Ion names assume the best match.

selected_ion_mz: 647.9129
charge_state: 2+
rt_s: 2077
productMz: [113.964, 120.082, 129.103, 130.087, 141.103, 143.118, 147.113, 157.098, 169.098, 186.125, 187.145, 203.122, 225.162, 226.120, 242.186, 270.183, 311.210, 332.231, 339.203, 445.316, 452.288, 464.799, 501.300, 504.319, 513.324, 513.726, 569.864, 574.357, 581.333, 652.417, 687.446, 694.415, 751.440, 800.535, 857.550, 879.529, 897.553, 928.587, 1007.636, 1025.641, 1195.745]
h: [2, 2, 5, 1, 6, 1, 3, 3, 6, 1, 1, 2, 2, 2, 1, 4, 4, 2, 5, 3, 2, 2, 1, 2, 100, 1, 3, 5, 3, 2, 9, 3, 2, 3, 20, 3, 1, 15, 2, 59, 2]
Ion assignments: {"147.11": "y1 +K", "332.23": "y3 +GK", "445.32": "y4 +L", "574.36": "y5 +E", "687.45": "y6 +I", "800.54": "y7 +L", "857.55": "y8 +G", "928.59": "y9 +A", "464.80": "y9^2", "1025.64": "y10 +P", "513.32": "y10^2", "569.86": "y11^2 +I", "1195.75": "y12 +G", "157.10": "b2 +VG", "270.18": "b3 +I", "130.09": "y1-17", "1007.64": "y10-18", "504.32": "y10-18^2", "129.10": "a2", "242.19": "a3", "141.10": "internal-PA-28", "169.10": "internal-PA", "186.13": "internal-GK", "226.12": "internal-PAG", "339.20": "internal-GIPA", "452.29": "internal-PAGLI", "581.33": "internal-PAGLIE"}
Sequence: VGIPAGLIELGKK
ID confidence: firm, 99%
Mods: none
Theoretical neutral mass: 1293.8020 Da
Precursor mass error: +7.1 ppm
Cleavages seen: 11 of 12
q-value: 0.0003
Precursor neutral mass: 1293.811 Da
Stretches of unproven order: G11-K12

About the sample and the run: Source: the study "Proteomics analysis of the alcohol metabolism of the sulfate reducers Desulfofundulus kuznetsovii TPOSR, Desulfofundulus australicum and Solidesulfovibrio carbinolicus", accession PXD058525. The sample: material: cells; genotype: wild type; treatment: electron donor: methanol; dose: 20 mM; medium: sulfate basal medium with cobalt and vitamin B12; time: mid-exponential phase. The digesting enzyme was trypsin. MS/MS on Orbitrap Exploris 480, fragmentation by HCD.